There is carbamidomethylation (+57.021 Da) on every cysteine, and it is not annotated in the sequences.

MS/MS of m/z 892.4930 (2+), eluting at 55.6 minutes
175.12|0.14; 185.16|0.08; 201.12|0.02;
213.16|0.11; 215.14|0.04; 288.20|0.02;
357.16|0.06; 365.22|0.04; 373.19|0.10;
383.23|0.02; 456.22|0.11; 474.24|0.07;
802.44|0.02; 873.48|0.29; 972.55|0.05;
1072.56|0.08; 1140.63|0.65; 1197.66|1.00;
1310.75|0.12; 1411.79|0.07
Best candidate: IVCTLGPAVASQEGILR (0.99)
Mods: only the fixed ones
Molecular formula: C77H134N22O24S
Error: +2.9 ppm
Share of listed intensity explained: 93%
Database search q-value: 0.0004
Observed mass: 1782.971 Da
Order taken from the database: I1-V2, P7-A8, S11-I15
Assignments: 175.12 (y1+), 185.16 (a2+), 213.16 (b2+), 215.14 (TL internal), 288.20 (y2+), 373.19 (b3+), 456.22 (b4-H2O+), 474.24 (b4+), 802.44 (y7+), 873.48 (y8+), 972.55 (y9+), 1140.63 (y11+), 1197.66 (y12+), 1310.75 (y13+), 1411.79 (y14+)

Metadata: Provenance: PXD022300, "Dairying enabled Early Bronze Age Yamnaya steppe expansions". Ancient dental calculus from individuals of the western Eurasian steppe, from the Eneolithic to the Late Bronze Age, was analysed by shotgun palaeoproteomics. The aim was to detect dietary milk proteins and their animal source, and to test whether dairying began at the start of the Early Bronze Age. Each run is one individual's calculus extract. The peptides come from proteins digested with trypsin. Instrument used: Q Exactive HF.